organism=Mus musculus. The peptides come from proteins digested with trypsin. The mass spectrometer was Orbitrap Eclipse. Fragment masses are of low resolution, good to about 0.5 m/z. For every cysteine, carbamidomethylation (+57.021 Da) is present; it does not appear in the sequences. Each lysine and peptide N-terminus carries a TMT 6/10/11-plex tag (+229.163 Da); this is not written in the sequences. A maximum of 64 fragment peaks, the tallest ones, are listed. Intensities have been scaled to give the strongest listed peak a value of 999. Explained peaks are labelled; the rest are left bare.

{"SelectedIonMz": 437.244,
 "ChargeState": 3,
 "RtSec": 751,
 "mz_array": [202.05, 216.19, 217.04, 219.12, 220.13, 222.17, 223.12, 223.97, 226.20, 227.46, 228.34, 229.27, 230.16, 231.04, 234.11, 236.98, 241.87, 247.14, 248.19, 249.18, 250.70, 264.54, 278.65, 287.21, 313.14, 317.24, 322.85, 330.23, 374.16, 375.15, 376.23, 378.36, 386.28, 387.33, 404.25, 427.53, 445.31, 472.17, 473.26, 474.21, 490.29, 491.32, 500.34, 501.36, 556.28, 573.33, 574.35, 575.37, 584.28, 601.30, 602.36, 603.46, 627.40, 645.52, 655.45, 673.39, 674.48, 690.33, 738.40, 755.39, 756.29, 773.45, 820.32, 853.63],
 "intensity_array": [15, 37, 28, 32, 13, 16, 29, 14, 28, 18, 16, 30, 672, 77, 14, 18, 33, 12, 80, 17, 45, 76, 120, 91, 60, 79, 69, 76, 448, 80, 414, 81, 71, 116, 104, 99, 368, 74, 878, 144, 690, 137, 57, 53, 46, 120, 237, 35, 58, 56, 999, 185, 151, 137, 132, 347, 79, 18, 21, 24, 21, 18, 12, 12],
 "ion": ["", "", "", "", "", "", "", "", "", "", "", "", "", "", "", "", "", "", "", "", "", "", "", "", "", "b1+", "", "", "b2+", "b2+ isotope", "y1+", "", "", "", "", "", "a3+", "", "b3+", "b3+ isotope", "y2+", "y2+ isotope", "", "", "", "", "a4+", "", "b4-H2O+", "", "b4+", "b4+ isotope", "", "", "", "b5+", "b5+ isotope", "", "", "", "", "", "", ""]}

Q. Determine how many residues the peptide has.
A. The peptide has 8 residues.

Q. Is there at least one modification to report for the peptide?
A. Yes. What should be reported: oxidation on M6.

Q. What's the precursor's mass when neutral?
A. 1308.710 Da, calculated as (m/z − 1.00728) × 3.

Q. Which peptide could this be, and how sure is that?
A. SGVEAM[Oxidation]NK
Match confidence: very strong

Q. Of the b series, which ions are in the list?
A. b1, b2, b3, b4 and b5.